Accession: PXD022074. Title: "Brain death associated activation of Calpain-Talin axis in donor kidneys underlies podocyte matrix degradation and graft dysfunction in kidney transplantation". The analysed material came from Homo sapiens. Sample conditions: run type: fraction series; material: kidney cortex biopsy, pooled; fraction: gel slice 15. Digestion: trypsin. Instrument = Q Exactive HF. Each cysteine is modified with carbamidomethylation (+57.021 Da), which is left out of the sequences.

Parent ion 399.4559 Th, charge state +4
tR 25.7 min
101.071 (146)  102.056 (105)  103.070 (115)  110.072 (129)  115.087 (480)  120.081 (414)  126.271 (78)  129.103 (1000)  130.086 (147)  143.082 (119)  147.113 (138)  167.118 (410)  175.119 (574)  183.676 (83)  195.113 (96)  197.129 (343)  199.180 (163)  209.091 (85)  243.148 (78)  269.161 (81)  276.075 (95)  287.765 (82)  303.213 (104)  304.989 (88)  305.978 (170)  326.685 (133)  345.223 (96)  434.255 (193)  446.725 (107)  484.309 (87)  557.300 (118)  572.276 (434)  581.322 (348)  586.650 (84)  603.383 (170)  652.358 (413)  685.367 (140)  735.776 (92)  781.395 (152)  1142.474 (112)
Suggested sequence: AANKEATQEAFMKR (99%)
Modifications: none
Chemical formula: C67H111N21O22S
Backbone bonds with an ion: 7 of 13
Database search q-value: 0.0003
Protein match: Fructose-bisphosphate aldolase B (ALDOB, P05062)
Protein's organism: Homo sapiens
Observed mass: 1593.794 Da
Assignments: Imm-Q 101.071, Imm-E 102.056, a2 115.087, Imm-F 120.081, b2 143.082, y1 175.119, y2 303.213, y5 2+ 326.685, y3 434.255, y7-NH3 2+ 446.725, b11-H2O 2+ 572.276, y4 581.322, y5 652.358, y6 781.395